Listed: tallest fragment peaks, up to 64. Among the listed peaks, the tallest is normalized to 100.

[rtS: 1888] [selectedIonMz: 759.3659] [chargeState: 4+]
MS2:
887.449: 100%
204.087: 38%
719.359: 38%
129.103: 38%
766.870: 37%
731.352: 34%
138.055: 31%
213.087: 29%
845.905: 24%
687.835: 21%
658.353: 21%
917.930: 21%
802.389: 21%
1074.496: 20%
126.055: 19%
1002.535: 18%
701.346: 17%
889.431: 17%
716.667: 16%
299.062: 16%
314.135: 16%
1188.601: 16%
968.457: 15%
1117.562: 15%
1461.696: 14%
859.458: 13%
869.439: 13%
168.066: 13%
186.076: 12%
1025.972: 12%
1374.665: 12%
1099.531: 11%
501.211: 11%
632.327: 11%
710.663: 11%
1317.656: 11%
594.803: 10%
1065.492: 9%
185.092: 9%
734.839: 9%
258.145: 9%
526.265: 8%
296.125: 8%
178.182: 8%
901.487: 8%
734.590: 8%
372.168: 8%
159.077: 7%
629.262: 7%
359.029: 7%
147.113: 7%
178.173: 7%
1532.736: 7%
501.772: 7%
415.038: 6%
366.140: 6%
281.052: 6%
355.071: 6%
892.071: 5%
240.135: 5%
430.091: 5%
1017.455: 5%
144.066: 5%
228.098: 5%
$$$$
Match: KLSSSESPAPDTGSSAASGEADTSRPGTQQK (prob. 99%)
Molecular formula: C121H200N38O53; Bond coverage: 17 of 30; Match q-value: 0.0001; Source protein: Kinesin-like protein KIF21A (Kif21a, Q9QXL2); Position in protein: 853-883; Precursor neutral mass: 3033.434 Da
Identified fragments: 129.103 y1-H2O; 147.113 y1; 159.077 int. TG; 185.092 int. SP; 213.087 int. PD; 258.145 y2-NH3; 296.125 int. ESP-H2O; 314.135 int. ESP; 501.772 y9++; 594.803 y11++; 632.327 b6; 658.353 y6; 687.835 y13++; 701.346 b7-H2O; 716.667 y22+++; 719.359 b7; 731.352 y14++; 766.870 y15++; 802.389 y16++; 845.905 y17++; 859.458 a9; 869.439 b9-H2O; 887.449 b9; 901.487 y8; 917.930 y19++; 968.457 y20++; 1002.535 y9; 1017.455 y21-NH3++; 1025.972 y21++; 1065.492 y22-H2O++; 1074.496 y22++; 1099.531 b11; 1117.562 y10; 1188.601 y11; 1374.665 y13; 1461.696 y14; 1532.736 y15

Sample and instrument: The sample: organism: Mus musculus; material: brain; treatment: untreated; extract: MAX glycopeptide enrichment. Proteolytic enzyme: trypsin. Instrument: Orbitrap Fusion Lumos; fragmentation: HCD.